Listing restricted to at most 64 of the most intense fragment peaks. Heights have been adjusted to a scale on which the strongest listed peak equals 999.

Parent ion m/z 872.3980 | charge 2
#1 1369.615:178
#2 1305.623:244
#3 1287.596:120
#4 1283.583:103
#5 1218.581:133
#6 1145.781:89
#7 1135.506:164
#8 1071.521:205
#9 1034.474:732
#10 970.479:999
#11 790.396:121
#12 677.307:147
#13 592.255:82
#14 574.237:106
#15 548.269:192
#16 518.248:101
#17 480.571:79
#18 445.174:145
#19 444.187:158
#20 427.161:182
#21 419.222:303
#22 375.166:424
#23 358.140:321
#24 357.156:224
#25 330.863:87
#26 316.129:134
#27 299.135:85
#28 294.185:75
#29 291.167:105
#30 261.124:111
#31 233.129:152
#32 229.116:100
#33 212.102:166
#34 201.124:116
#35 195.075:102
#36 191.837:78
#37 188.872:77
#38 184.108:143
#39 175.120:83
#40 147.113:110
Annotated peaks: y1 = 147.113, a2 = 184.108, b2-NH3 = 195.075, b2 = 212.102, internal PY-CO = 233.129, internal PY = 261.124, y3 = 291.167, b3-H2O = 357.156, b3-NH3 = 358.140, b3 = 375.166, y5 = 419.222, b4-H2O = 444.187, b4-NH3 = 445.174, y6 = 548.269, y7 = 677.307, y8 = 790.396, y10-CH4SO = 970.479, y10 = 1034.474, y13-CH4SO = 1305.623, y13 = 1369.615
Rank 1: NPYSFTPM(ox)LEEGAGSK
Confidence: high, 99%
Modifications: oxidation on M8
Share of listed intensity explained: 70%
Backbone bonds with an ion: 9 of 15
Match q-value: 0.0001
Protein: Pyridine nucleotide-disulfide oxidoreductase domain-containing protein 2 (PYROXD2, Q8N2H3)
Observed mass: 1742.781 Da
Order not fixed by the main ion series: N1-P2, S4-T6, P7-M8, G12-A13, G14-S15

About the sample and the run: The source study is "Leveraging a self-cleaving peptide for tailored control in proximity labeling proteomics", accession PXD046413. The sample was taken from Homo sapiens. Sample details: material: cells; extract: streptavidin pull-down of biotinylated proteins. The proteins had been digested by trypsin. Data were collected on Q Exactive HF. Charge deconvolution was applied to those fragments whose charge was readable.